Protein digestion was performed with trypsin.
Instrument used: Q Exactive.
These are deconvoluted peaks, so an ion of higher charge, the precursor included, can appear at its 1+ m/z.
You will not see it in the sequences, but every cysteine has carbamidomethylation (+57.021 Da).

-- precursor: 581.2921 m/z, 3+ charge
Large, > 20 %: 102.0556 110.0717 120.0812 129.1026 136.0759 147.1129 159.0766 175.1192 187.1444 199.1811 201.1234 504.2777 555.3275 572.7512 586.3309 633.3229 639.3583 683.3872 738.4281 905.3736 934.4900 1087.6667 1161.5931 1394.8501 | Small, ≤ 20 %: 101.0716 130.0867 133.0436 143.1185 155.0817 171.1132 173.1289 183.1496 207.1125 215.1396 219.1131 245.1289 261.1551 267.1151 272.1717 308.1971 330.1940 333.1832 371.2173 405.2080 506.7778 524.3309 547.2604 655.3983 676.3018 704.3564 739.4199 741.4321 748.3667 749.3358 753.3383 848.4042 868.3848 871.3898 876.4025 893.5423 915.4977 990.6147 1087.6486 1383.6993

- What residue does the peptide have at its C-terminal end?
  Arginine, R.

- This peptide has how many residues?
  Its length is 14 residues.

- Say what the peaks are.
  175.1192 [y1 +R] | 524.3309 [y4 +VIH] | 639.3583 [y5 +D] | 738.4281 [y6 +V] | 547.2604 [b4] | 676.3018 [b5 +E] | 905.3736 [b7 +ND] | 102.0556 [Imm-E] | 110.0717 [Imm-H] | 120.0812 [Imm-F]

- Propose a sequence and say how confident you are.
  REFNENDVVDVIHR (prob. 99%)